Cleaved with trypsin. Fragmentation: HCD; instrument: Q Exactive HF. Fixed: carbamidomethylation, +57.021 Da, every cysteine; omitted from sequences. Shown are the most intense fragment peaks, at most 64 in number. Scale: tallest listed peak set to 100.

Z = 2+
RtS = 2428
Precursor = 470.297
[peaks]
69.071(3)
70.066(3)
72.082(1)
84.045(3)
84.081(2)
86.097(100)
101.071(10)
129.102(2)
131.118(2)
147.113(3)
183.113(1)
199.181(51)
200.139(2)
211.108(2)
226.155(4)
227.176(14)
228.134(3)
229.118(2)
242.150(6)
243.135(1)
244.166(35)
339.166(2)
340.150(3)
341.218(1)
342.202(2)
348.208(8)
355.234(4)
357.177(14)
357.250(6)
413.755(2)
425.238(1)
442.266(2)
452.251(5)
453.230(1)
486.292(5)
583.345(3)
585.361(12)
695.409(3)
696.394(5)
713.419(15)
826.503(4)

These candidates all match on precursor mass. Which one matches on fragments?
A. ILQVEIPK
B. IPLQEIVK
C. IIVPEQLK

ILQVEIPK, candidate A.

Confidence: secure
What each peak is: 86.097 = L/I immonium | 199.181 = a(2) | 244.166 = y(2) | 713.419 = y(6) | 227.176 = b(2) | 357.177 = internal QVE | 585.361 = y(5) | 101.071 = Q immonium | 348.208 = y(6)-H2O(2+) | 242.150 = internal LQ | 357.250 = y(3) | 696.394 = y(6)-NH3 | 486.292 = y(4) | 226.155 = y(2)-H2O | 826.503 = y(7) | 355.234 = b(3) | 228.134 = internal QV | 84.045 = E-H2O immonium | 695.409 = y(6)-H2O | 147.113 = y(1) | 70.066 = P immonium | 583.345 = b(5) | 339.166 = internal QVE-H2O | 129.102 = y(1)-H2O | 413.755 = y(7)(2+) | 229.118 = internal VE | 84.081 = K-NH3 immonium | 342.202 = internal VEI | 211.108 = internal VE-H2O | 200.139 = internal QV-CO | 243.135 = internal EI | 341.218 = internal LQV | 72.082 = V immonium